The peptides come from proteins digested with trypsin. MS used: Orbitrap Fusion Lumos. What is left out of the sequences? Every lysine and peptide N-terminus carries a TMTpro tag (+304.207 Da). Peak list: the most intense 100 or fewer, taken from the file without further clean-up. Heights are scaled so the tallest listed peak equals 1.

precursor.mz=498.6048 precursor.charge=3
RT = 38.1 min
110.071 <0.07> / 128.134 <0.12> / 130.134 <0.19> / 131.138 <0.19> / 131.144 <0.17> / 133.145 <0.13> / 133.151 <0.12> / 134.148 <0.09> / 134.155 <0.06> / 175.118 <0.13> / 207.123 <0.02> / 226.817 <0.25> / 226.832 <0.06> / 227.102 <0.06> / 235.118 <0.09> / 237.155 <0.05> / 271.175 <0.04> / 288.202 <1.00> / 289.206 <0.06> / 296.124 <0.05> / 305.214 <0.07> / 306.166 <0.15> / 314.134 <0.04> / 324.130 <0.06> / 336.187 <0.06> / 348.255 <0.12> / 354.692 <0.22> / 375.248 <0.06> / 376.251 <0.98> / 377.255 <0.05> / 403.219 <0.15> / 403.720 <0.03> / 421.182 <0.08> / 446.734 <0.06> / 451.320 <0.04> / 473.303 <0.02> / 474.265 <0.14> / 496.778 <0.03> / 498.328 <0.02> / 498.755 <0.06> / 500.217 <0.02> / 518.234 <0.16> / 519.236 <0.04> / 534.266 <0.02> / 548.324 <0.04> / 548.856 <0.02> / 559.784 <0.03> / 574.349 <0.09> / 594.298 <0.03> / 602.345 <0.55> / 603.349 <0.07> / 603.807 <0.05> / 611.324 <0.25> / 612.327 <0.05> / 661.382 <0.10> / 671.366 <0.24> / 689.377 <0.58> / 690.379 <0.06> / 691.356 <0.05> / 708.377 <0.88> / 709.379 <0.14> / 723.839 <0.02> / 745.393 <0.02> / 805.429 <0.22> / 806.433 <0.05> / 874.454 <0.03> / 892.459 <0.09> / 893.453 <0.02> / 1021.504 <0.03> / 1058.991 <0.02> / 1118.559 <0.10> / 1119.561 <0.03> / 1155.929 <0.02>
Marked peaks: 175.118: y1+ | 288.202: y2+ | 474.265: y4+ | 611.324: y5+ | 306.166: y5++ | 708.377: y6+ | 354.692: y6++ | 805.429: y7+ | 403.219: y7++ | 892.459: y8+ | 446.734: y8++ | 1021.504: y9+ | 1118.559: y10+ | 559.784: y10++ | 376.251: b1+ | 473.303: b2+ | 602.345: b3+ | 689.377: b4+ | 603.807: b9++ | 271.175: y2-NH3+ | 594.298: y5-NH3+ | 691.356: y6-NH3+ | 874.454: y8-H2O+ | 671.366: b4-H2O+ | 348.255: a1+ | 574.349: a3+ | 661.382: a4+ | 207.123: int. PH-CO | 227.102: int. PE | 235.118: int. PH | 296.124: int. PES-H2O | 314.134: int. PES | 324.130: int. HAD | 421.182: int. PHAD | 518.234: int. PPHAD | 534.266: int. PHADI | 110.071: imm. H | 305.214: intact tag | 128.134: tag reporter | 130.134: tag reporter | 131.138: tag reporter | 131.144: tag reporter | 133.145: tag reporter | 133.151: tag reporter | 134.148: tag reporter | 134.155: tag reporter | 289.206: y2+ iso1 | 377.255: b1+ iso1 | 403.720: y7++ iso1 | 519.236: int. PPHAD iso1 | 603.349: b3+ iso1 | 612.327: y5+ iso1 | 690.379: b4+ iso1 | 709.379: y6+ iso1 | 806.433: y7+ iso1 | 1119.561: y10+ iso1
Peptide call: APESPPHADIR, very strong, 99%
Theoretical neutral mass: 1492.7959 Da | Precursor error: -2.2 ppm | Explained intensity: 92% | Backbone bonds with an ion: 9 of 10 | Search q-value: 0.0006 | Measured neutral mass: 1492.793 Da | Specificity: one end was not made by the enzyme | Order taken from the database: A8-D9